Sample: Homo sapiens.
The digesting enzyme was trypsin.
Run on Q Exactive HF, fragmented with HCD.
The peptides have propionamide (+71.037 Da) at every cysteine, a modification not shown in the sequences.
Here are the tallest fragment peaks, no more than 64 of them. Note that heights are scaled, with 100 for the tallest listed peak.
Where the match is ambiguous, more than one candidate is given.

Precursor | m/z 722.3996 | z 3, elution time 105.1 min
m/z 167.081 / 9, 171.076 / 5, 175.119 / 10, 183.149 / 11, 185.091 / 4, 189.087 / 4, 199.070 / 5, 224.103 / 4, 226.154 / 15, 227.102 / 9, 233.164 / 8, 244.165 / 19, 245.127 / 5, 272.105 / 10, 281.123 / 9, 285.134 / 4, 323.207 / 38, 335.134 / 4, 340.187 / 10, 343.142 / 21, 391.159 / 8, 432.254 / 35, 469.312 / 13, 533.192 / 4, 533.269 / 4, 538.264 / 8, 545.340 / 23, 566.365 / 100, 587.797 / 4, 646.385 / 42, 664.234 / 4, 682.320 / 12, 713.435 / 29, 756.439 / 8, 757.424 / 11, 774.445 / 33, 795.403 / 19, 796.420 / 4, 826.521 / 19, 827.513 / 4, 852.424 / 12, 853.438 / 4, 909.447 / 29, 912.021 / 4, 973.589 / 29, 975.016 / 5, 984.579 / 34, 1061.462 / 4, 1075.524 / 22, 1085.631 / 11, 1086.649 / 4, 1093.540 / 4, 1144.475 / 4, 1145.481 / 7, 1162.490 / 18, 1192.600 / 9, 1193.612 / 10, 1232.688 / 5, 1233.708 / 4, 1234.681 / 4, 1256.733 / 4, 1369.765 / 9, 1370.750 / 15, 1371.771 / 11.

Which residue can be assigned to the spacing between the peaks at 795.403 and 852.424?
The separation is 57.021, consistent with glycine (G) at residue mass 57.021.

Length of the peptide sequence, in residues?
Length: 20 residues.

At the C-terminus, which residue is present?
Lysine (K).

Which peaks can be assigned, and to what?
y2 244.165 | y4 469.312 | y5 566.365 | y6 713.435 | y7 826.521 | y8 973.589 | y11 1256.733 | y17 2+ 912.021 | b2 272.105 | b3 343.142 | b6 682.320 | b7 795.403 | b8 852.424 | b9 909.447 | b11 1093.540 | b12 1192.600 | y2-H2O 226.154 | b11-H2O 1075.524 | internal PS-H2O 167.081 | internal PS 185.091 | internal PE 227.102 | internal FP 245.127 | internal PPK 323.207 | internal PEL 340.187 | b12 13C 1193.612

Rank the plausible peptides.
CPAPELLGGPSVFLFPPKPK
P(correct): 99%
Likely interfering peptide: ESGYNMIHFTPLQTLGLSR/3 at m/z 722.03, with y1 175.119 | y4 432.254 | y5 545.340 | y6 646.385 | y7 774.445 | y9 984.579 | y10 1085.631 | y11 1232.688